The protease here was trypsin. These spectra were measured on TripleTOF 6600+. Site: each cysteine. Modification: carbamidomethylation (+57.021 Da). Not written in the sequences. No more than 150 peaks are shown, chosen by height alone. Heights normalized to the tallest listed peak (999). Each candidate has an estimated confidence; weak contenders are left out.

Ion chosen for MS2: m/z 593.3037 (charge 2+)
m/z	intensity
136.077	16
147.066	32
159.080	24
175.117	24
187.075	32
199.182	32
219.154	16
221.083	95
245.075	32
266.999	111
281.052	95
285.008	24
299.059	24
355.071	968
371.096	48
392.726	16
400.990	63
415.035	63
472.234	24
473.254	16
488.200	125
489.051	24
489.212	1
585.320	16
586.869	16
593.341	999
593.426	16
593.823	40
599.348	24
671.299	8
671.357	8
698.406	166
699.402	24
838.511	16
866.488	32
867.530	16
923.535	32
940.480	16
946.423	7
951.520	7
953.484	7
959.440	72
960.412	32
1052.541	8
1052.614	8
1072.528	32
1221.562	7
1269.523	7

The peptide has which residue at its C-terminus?
Aspartate, written D.

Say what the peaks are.
- 698.406: b6
- 488.200: y5
- 959.440: y9
- 199.182: a2
- 245.075: y2-H2O
- 866.488: b8
- 923.535: b9
- 1072.528: y10
- 599.348: b5
- 838.511: a8

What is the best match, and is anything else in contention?
ILKDEVPAGED (very high)

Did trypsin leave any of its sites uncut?
No cut occurred after K3, so the count is 1.

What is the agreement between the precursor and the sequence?
Referenced to the computed m/z of 593.3035, the error is +0.3 ppm.

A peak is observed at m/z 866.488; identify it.
m/z 866.488 is assigned as b8, that is, the first 8 residues (ILKDEVPA), charge 1+.

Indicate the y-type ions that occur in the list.
y5, y9 and y10.